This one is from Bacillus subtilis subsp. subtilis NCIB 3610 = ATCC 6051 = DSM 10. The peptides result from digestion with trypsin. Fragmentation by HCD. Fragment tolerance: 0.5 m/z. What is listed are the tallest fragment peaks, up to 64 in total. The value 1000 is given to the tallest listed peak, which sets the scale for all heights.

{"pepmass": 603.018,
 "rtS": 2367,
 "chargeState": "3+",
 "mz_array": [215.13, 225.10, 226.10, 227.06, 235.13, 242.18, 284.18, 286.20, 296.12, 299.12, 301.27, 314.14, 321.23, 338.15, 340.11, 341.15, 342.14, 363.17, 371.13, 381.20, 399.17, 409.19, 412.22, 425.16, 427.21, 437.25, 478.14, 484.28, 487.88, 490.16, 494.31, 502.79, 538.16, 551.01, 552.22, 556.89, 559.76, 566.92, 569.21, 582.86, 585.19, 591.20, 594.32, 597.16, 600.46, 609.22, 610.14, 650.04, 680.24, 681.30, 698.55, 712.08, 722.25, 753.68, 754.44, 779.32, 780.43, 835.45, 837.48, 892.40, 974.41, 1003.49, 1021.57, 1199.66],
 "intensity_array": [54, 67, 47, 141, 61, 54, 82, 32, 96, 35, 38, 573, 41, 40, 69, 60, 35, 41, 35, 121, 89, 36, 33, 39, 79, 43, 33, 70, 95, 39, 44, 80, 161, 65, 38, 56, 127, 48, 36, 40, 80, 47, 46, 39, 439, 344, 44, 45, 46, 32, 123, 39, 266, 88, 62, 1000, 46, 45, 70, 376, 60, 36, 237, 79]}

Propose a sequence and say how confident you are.
LGIQPVPQHDIAIHLR - near certain

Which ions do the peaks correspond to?
b3 (284.18), b4 (412.22), y3 (425.16), y8(2+) (487.88), y13-H2O(3+) (502.79), y4 (538.16), y10(2+) (600.46), y5 (609.22), y5+i (610.14), y11(2+) (650.04), y12(2+) (698.55), y6 (722.25), y13-H2O(2+) or y13-NH3(2+) (753.68), y7 (837.48), y8 (974.41), y10 (1199.66)

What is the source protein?
Phenolic acid decarboxylase (bsdC, P94405), residues 174 to 189.

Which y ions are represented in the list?
y3, y4, y5, y6, y7, y8, y10, y11 and y12.

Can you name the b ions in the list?
b3 and b4.

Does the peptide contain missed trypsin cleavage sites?
Zero.